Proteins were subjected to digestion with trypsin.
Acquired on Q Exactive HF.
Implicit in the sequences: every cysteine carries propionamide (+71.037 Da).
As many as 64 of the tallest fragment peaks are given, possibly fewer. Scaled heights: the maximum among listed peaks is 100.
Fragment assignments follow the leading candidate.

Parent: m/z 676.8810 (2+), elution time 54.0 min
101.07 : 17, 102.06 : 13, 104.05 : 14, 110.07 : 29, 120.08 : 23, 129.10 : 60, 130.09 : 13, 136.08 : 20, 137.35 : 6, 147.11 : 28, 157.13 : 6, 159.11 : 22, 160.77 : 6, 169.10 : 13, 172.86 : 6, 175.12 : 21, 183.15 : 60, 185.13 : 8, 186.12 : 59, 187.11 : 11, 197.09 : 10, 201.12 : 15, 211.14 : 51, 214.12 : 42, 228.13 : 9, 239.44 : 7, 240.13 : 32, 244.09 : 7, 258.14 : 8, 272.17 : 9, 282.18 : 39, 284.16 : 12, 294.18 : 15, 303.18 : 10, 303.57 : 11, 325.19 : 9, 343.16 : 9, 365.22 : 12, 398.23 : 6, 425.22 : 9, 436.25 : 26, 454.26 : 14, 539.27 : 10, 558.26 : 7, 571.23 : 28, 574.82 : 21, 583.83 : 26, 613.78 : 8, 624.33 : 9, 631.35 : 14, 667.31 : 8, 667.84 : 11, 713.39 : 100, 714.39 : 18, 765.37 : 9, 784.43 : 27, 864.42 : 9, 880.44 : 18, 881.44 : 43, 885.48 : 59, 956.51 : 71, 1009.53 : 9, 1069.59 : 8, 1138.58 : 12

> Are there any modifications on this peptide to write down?
Negative.

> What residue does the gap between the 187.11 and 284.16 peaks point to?
The two peaks differ by 97.05; this matches proline (P), residue mass 97.05.

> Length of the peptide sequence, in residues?
Residue count: 13.

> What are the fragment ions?
y6: 713.39
y9: 956.51
y8: 885.48
int PLA: 282.18
y7: 784.43
y11(2+): 583.83
a2: 159.11
y1: 175.12
y11-H2O(2+): 574.82
immonium Q: 101.07
int PLATA: 454.26
b2-H2O: 169.10
immonium E: 102.06
b3: 284.16
b2: 187.11
y2: 303.18
y10: 1069.59

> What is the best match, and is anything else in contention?
SVPLATAPLAEQR - 0.99

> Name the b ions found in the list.
b2 and b3.

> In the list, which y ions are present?
y1, y2, y6, y7, y8, y9, y10 and y11.

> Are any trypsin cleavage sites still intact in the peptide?
Count: 0.

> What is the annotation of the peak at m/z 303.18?
The annotation at m/z 303.18 is y2, which stands for the last 2 residues (QR), charge 1+.